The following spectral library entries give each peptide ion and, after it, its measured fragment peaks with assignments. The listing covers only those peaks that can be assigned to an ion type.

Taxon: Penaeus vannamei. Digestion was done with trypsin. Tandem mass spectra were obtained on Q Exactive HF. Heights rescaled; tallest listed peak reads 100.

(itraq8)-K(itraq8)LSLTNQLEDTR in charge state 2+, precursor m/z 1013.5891
mz:158.093 int:4 y1-NH3
mz:175.119 int:23 y1
mz:259.140 int:4 y2-NH3
mz:276.166 int:100 y2
mz:391.197 int:6 y3
mz:520.239 int:4 y4
mz:697.438 int:6 b7^2
mz:737.506 int:26 b1
mz:850.596 int:8 b2
mz:919.618 int:4 b3-H2O
mz:976.485 int:6 y8
mz:1004.583 int:4 parent-H2O^2
mz:1005.080 int:9 parent-NH3^2
mz:1176.580 int:11 y10
mz:1289.658 int:13 y11
mz:1751.033 int:7 b10
Certainty: almost certain, 99%

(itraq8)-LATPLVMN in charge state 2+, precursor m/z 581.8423
mz:104.053 int:51 immonium M
mz:133.061 int:100 y1
mz:247.075 int:15 y2-NH3
mz:264.100 int:49 y2
mz:310.212 int:8 internal-PLV
mz:390.298 int:8 a1
mz:418.291 int:69 b1
mz:489.328 int:38 b2
mz:572.365 int:44 b3-H2O
mz:590.376 int:69 b3
mz:772.514 int:16 a5
mz:800.513 int:71 b5
mz:871.587 int:9 a6
mz:899.580 int:29 b6
Certainty: almost certain, 98%

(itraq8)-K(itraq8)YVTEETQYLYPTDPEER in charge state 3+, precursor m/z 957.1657
mz:136.076 int:13 immonium Y
mz:175.119 int:15 y1
mz:181.097 int:8 internal-PT-H2O
mz:199.108 int:13 internal-PT
mz:227.103 int:20 internal-PE
mz:304.162 int:19 y2
mz:356.145 int:24 internal-PEE
mz:369.258 int:9 b1^2
mz:422.194 int:5 y7^2
mz:450.790 int:10 b2^2
mz:495.221 int:6 y8-NH3^2
mz:500.325 int:10 b3^2
mz:530.258 int:100 y4
mz:615.370 int:11 b5^2
mz:679.892 int:20 b6^2
mz:721.409 int:11 b7-H2O^2
mz:730.420 int:16 b7^2
mz:737.510 int:7 b1
mz:785.440 int:21 b8-H2O^2
mz:794.446 int:47 b8^2
mz:843.386 int:47 y7
mz:867.470 int:5 b9-NH3^2
mz:875.976 int:30 b9^2
mz:932.530 int:8 b10^2
mz:1006.448 int:22 y8
mz:1119.530 int:12 y9
mz:1282.608 int:7 y10
Certainty: almost certain, 99%

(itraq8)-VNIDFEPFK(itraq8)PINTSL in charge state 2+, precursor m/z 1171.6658
mz:183.148 int:16 internal-PI-CO
mz:211.143 int:14 internal-PI
mz:216.097 int:12 internal-NT
mz:228.134 int:7 internal-NI
mz:305.210 int:46 cleaved tag
mz:325.186 int:21 internal-PIN
mz:376.283 int:21 a1
mz:404.278 int:100 b1
mz:426.236 int:9 internal-PINT
mz:490.326 int:7 a2
mz:518.321 int:67 b2
mz:603.408 int:15 a3
mz:627.334 int:6 y6-NH3
mz:631.406 int:36 b3
mz:644.361 int:18 y6
mz:677.425 int:22 internal-PFK(itraq8)
mz:746.431 int:63 b4
mz:849.986 int:24 b9^2
mz:865.503 int:7 a5
mz:893.502 int:24 b5
mz:994.546 int:7 a6
mz:1022.543 int:55 b6
mz:1076.645 int:7 y7
mz:1266.664 int:17 b8
mz:1320.788 int:17 y9
Certainty: almost certain, 99%